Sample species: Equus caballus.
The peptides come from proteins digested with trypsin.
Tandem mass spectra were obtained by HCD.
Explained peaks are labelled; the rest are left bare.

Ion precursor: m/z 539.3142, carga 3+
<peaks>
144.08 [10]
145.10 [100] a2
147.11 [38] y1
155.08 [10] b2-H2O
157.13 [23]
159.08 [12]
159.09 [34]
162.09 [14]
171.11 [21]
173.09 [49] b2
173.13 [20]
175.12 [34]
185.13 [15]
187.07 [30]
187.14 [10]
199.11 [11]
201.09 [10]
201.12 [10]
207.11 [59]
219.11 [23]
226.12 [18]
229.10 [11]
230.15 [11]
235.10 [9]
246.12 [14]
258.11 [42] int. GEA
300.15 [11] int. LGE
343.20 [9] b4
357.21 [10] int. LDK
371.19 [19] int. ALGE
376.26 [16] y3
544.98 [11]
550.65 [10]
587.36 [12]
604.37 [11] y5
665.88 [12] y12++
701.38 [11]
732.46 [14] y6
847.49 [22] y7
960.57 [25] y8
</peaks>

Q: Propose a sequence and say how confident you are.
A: TALGEALLDKLDTKK
Probability: 0.99

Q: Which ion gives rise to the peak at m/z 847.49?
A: You are looking at y7 at m/z 847.49, which corresponds to the last 7 residues (DKLDTKK), charge 1+.

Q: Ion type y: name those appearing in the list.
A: y1, y3, y5, y6, y7, y8 and y12.